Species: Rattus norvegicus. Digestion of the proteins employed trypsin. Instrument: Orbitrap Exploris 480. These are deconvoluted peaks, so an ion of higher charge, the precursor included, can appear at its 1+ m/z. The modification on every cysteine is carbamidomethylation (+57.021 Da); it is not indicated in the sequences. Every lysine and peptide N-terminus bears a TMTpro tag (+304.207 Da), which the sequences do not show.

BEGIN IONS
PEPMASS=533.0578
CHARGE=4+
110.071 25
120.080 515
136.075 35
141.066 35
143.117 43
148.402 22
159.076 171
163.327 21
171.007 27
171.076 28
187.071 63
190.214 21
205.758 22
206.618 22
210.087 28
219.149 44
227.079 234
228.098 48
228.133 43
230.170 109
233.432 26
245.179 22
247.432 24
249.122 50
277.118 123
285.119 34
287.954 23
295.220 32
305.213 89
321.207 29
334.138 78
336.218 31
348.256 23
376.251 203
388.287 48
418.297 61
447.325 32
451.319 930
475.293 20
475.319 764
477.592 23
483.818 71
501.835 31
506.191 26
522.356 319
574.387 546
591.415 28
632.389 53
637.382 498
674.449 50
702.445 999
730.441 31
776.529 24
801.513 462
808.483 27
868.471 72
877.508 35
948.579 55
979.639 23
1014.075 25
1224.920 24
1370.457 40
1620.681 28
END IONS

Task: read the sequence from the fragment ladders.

The precursor ion at m/z 533.0578 carries charge 4+, so its neutral mass is 2128.202 Da.

y fragments, read from the C-terminus, starting with one water and one proton (19.018):
y1 451.319: +432.301 = K(+304.21)
y2 522.356: +71.037 = A
y3 637.382: +115.026 = D
What is left from the last y ion to MH+: 1491.83 = an unresolved gap

b ladder, read from the N-terminal end, beginning with a proton (1.007):
b1 376.251: +375.244 = A with the terminal +304.21
b2 475.319: +99.068 = V
b3 574.387: +99.068 = V
b4 702.445: +128.058 = Q
b5 801.513: +99.068 = V
b6 948.579: +147.066 = F

From b 948.579, y 637.382 and the neutral mass: 544.26 = an unresolved gap

These singly charged ions give only part of the sequence: AVVQVF(544.26 Da)DAK.

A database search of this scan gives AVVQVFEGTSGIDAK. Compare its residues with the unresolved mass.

Gap 544.26 -> EGTSGI (544.249)
Its calculated mass is 2128.203 Da, and the precursor gives 2128.202.

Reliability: 99%
Ions assigned: y1 at 451.32 | y2 at 522.36 | y3 at 637.38 | b1 at 376.25 | b2 at 475.32 | b3 at 574.39 | b4 at 702.45 | b5 at 801.51 | b6 at 948.58 | y14-H2O 2+ at 868.47 | a1 at 348.26 | a2 at 447.33 | a4 at 674.45 | internal GT-H2O at 141.07 | internal GT at 159.08 | internal EG at 187.07 | internal VQ at 228.13 | internal FE-CO at 249.12 | internal FE at 277.12 | internal FEG at 334.14 | immonium F at 120.08 | tag ion at 305.21